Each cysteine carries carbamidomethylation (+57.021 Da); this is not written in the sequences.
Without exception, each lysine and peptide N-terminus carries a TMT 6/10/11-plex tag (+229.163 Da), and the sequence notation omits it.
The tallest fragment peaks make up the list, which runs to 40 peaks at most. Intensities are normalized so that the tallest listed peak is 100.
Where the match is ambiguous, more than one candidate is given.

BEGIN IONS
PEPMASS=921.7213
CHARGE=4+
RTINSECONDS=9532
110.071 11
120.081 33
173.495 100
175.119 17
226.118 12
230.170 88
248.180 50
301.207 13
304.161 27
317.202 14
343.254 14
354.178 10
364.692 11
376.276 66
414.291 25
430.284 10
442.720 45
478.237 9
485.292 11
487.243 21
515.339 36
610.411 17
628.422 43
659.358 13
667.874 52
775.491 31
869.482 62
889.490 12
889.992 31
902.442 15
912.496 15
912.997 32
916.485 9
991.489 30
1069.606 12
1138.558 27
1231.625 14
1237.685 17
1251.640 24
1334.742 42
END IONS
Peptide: SPASSSSSAFLPTTQSSSGPQQPPASLPGLTTQPR (confidence 90%)
Mods: only the fixed ones
Error: -2.2 ppm
Share of listed intensity explained: 42%
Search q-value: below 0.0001
Explained peaks: imm(F) 120.081, y1 175.119, cleaved tag 230.170, b1 317.202, internal PQQ 354.178, b3 485.292, b5 659.358, y13++ 667.874, y8 869.482, b8-H2O 902.442, y18++ 916.485, b9 991.489, y10 1069.606, b10 1138.558, y12 1237.685, b11 1251.640, y13 1334.742

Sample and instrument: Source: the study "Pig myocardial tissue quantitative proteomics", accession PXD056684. Taxon: Sus scrofa domesticus. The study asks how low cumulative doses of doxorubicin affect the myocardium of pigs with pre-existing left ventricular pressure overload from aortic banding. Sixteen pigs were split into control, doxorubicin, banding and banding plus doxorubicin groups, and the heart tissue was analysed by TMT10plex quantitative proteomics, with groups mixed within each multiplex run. Conditions of this sample: strain: Large White; material: myocardial tissue. enzyme=trypsin. The spectra come from Orbitrap Fusion, and fragmentation was by HCD.